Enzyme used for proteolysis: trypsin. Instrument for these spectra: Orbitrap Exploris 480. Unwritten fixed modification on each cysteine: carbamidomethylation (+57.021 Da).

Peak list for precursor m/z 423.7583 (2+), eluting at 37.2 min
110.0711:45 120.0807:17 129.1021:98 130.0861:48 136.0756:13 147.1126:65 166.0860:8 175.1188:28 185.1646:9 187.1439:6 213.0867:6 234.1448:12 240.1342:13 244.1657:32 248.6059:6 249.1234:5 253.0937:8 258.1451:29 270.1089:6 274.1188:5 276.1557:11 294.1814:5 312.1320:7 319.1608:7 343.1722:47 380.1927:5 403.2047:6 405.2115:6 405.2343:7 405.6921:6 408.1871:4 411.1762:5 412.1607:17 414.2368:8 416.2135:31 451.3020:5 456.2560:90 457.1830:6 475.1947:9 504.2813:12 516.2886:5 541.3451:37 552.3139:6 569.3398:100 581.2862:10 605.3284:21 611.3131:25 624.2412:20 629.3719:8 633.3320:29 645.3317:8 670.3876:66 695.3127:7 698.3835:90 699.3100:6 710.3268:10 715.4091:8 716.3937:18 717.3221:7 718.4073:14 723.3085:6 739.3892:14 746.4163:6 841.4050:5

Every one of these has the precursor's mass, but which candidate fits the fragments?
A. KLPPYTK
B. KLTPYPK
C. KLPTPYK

The peptide is KLTPYPK (B). Matched b and y ion counts: 3 for A, 5 for B and 3 for C.

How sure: confident
Peak identities:
m/z 129.1021: y1-H2O
m/z 130.0861: y1-NH3
m/z 136.0756: immonium Y
m/z 147.1126: y1
m/z 244.1657: y2
m/z 504.2813: y4
m/z 605.3284: y5
m/z 718.4073: y6